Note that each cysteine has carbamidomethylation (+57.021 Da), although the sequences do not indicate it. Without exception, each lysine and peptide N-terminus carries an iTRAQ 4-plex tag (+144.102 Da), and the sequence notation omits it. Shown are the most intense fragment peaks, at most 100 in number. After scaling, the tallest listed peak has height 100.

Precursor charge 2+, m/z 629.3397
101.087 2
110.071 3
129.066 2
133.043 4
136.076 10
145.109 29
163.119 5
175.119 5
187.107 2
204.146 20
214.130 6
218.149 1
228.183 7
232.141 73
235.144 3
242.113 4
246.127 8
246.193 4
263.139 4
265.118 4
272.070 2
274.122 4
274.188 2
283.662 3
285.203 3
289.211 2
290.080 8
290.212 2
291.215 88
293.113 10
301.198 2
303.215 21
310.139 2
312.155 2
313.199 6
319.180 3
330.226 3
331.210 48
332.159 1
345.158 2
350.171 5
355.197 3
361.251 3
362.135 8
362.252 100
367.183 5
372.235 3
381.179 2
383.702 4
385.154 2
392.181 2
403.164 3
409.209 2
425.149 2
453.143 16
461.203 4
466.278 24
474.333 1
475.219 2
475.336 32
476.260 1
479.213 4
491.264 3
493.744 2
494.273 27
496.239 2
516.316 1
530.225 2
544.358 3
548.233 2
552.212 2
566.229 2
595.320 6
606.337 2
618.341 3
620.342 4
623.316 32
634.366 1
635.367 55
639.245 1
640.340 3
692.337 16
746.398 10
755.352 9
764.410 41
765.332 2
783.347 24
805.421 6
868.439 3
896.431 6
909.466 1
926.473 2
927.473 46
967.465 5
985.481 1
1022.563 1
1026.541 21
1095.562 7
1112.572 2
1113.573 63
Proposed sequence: SVYECIAK - confident, 99%
Chemical formula: C50[13C]6H92N12[15N]2O16S
Calculated mass: 1256.6678 Da
Explained intensity: 78%
Measured neutral mass: 1256.665 Da
Order taken from the database: none
Peak identities:
133.04	C(cam) immonium
136.08	Y immonium
145.11	whole tag
204.15	a1
232.14	b1
235.14	VY-CO internal
246.13	CI-CO internal
263.14	VY internal
265.12	YE-CO internal
272.07	EC-H2O internal
274.12	CI internal
274.19	y1-NH3
290.08	EC internal
291.22	y1
293.11	YE internal
303.22	a2
313.20	b2-H2O
331.21	b2
345.16	CIA internal
362.25	y2
385.15	ECI-H2O internal
392.18	VYE internal
403.16	ECI internal
453.14	YEC internal
466.28	a3
475.34	y3
476.26	b3-H2O
494.27	b3
552.21	VYEC internal
566.23	YECI internal
595.32	a4
618.34	y4-NH3
620.34	precursor-H2O++
623.32	b4
635.37	y4
746.40	y5-H2O
755.35	a5
764.41	y5
765.33	b5-H2O
783.35	b5
868.44	a6
896.43	b6
909.47	y6-H2O
927.47	y6
967.47	b7
1026.54	y7

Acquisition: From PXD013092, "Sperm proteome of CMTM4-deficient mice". Origin (species): Mus musculus. Recorded for this sample: material: sperm; itraq mix: Cmtm4 knockout and wild type. The digestion used trypsin. Acquired on Q Exactive.